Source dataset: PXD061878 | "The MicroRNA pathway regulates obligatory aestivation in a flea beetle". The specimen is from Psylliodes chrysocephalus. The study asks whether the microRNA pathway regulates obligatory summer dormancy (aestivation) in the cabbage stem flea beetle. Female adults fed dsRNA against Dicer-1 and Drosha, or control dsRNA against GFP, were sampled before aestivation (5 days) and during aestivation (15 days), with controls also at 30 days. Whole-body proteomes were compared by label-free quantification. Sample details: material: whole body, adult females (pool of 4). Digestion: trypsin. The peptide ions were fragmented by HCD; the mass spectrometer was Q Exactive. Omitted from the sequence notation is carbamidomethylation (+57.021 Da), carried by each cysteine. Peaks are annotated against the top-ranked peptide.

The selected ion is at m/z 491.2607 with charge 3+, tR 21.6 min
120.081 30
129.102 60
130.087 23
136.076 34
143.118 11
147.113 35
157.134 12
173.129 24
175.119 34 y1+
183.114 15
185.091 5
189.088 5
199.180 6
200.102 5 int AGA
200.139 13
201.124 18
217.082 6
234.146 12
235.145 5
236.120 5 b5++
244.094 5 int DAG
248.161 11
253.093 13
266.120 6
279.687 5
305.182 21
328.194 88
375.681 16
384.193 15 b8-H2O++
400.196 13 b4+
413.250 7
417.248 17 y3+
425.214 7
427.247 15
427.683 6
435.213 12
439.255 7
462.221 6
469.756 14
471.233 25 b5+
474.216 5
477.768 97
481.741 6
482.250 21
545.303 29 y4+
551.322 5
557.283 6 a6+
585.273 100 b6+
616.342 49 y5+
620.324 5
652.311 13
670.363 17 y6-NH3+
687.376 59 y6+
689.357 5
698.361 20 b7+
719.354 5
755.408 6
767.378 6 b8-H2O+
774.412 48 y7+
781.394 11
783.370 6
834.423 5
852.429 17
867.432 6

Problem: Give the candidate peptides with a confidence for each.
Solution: RDAGANLSAAQLER
Probability correct: 99%

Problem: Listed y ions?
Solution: y1, y3, y4, y5, y6 and y7.